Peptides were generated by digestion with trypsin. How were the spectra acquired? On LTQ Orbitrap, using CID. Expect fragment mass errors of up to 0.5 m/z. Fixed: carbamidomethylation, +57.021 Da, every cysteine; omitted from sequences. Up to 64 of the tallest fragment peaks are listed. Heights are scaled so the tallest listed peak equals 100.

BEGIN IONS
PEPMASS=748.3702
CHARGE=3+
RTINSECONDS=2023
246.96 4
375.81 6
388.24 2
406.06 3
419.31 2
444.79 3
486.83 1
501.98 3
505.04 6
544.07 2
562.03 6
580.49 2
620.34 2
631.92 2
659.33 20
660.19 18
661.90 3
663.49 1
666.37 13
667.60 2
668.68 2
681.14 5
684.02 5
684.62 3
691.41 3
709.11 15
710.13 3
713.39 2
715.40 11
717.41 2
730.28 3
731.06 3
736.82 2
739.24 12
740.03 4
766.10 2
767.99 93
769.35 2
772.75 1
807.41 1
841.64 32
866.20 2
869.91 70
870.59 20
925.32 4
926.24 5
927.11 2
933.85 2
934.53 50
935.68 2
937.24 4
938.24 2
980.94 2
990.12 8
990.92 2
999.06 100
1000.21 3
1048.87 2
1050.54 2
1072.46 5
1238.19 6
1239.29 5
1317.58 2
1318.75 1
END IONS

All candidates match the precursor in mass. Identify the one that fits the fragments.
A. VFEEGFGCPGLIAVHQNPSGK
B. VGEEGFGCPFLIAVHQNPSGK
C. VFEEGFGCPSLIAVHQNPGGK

Result: A, VFEEGFGCPGLIAVHQNPSGK. Matching b and y ions: 23 for A, 9 for B and 17 for C.

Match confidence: confident, 99%
Annotation: 501.98 y5, 937.24 y9, 1317.58 y13, 659.33 y13(2+), 739.24 y14(2+), 767.99 y15(2+), 841.64 y16(2+), 869.91 y17(2+), 934.53 y18(2+), 999.06 y19(2+), 666.37 y19(3+), 1072.46 y20(2+), 715.40 y20(3+), 246.96 b2, 505.04 b4, 562.03 b5, 709.11 b6, 926.24 b8, 925.32 y18-H2O(2+), 544.07 b5-H2O, 681.14 a6, 990.12 y19-H2O(2+) or y19-NH3(2+), 710.13 b6 iso1, 927.11 b8 iso1, 938.24 y9 iso1, 1318.75 y13 iso1